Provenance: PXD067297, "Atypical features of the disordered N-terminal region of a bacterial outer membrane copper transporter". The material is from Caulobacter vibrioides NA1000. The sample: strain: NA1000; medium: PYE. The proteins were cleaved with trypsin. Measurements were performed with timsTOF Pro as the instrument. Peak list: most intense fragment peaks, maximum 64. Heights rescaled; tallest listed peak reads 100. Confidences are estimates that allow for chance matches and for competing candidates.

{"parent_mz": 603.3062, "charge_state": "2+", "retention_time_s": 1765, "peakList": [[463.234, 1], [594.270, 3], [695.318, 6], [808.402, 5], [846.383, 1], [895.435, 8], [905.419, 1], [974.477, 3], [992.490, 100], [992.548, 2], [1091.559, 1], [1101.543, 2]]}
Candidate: NVPSLTMQGMK
Est. probability: 0.99
Formula: C50H88N14O16S2 | Theoretical neutral mass: 1204.5944 Da | Intensity explained: 96% | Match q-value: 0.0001 | From protein: Imidazolonepropionase related amidohydrolase (CCNA_02050, A0A0H3C824) | Position in protein: 201-211 | Organism: Caulobacter vibrioides | Measured neutral mass: 1204.598 Da | Order not shown by the fragments: Q8-K11
Matched peaks:
463.234  y4
594.270  y5
695.318  y6
808.402  y7
895.435  y8
974.477  y9-H2O
992.490  y9
1091.559  y10